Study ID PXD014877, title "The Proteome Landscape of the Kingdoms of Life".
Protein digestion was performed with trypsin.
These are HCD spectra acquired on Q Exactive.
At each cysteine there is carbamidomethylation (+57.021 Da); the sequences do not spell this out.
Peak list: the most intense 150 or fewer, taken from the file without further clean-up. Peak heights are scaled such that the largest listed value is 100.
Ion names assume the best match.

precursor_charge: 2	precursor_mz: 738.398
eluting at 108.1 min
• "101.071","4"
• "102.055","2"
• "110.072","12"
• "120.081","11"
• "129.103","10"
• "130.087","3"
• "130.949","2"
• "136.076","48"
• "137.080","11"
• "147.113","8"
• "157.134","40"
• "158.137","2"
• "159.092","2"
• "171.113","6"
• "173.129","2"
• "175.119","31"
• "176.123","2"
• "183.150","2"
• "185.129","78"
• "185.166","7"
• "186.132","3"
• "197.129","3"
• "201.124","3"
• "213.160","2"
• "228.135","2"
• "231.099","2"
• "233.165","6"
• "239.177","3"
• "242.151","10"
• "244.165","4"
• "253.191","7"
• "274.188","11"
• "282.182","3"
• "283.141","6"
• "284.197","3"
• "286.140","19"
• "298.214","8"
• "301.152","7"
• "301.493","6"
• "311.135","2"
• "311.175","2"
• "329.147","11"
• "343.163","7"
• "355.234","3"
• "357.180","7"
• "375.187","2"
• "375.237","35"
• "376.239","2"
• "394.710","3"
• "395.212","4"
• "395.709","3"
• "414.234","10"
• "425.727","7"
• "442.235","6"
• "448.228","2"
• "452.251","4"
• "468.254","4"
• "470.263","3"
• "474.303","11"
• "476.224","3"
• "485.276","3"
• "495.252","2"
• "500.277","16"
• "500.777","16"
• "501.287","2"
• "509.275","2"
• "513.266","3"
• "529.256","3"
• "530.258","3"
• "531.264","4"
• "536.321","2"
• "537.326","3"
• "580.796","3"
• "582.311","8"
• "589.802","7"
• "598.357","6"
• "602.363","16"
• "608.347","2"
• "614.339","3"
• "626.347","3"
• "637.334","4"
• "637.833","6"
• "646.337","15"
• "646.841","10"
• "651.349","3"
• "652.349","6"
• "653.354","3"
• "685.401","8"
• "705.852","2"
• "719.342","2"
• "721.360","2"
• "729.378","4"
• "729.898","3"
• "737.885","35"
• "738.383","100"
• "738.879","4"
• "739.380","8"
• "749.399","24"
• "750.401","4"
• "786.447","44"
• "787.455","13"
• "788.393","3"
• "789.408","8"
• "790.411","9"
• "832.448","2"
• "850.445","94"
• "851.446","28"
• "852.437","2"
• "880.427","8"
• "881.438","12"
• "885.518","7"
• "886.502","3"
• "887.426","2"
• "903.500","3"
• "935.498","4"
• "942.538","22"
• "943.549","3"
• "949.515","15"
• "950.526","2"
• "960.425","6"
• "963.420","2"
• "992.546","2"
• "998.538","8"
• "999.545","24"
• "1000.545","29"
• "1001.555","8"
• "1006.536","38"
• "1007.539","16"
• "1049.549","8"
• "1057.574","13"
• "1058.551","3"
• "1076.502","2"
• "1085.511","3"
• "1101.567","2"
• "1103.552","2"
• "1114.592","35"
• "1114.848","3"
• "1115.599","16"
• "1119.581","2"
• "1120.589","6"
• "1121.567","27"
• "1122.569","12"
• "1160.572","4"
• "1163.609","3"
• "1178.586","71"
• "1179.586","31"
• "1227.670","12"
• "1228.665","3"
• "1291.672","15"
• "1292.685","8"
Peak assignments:
175.119 y(1) +R
274.188 y(2) +V
375.237 y(3) +T
474.303 y(4) +V
602.363 y(5) +Q
749.399 y(6) +M(+15.99)
850.445 y(7) +T
425.727 y(7)^2
949.515 y(8) +V
1006.536 y(9) +G
1121.567 y(10) +D
1178.586 y(11) +G
589.802 y(11)^2
1291.672 y(12) +L
646.337 y(12)^2
185.129 b(2) +LA
298.214 b(3) +L
355.234 b(4) +G
470.263 b(5) +D
626.347 b(7) +GV
1101.567 b(11)
685.401 y(6)-CH4SO
786.447 y(7)-CH4SO
885.518 y(8)-CH4SO
942.538 y(9)-CH4SO
1103.552 y(10)-H2O
1114.592 y(11)-CH4SO
1160.572 y(11)-H2O
580.796 y(11)-H2O^2
1227.670 y(12)-CH4SO
614.339 y(12)-CH4SO^2
637.334 y(12)-H2O^2
452.251 b(5)-H2O
509.275 b(6)-H2O
608.347 b(7)-H2O
157.134 a(2)
598.357 a(7)
171.113 int LG
173.129 int VT-CO
201.124 int VT
228.135 int QV
242.151 int ALG
286.140 int LGD
329.147 int GDGV
343.163 int LGDG
357.180 int ALGD
101.071 imm Q
158.137 a(2)+i
176.123 y(1)+i
186.132 b(2)+i
376.239 y(3)+i
646.841 y(12)^2+i
750.401 y(6)+i
787.455 y(7)-CH4SO+i
851.446 y(7)+i
943.549 y(9)-CH4SO+i
950.526 y(8)+i
1007.539 y(9)+i
1115.599 y(11)-CH4SO+i
1122.569 y(10)+i
1179.586 y(11)+i
1228.665 y(12)-CH4SO+i
1292.685 y(12)+i
First choice: LALGDGVTM(+15.99)QVTVR
Confidence in the match: 99%
Formula: C62H110N18O21S
Explained intensity: 60%
Bonds covered: 12 of 13
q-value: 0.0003
Stretches of unproven order: L1-A2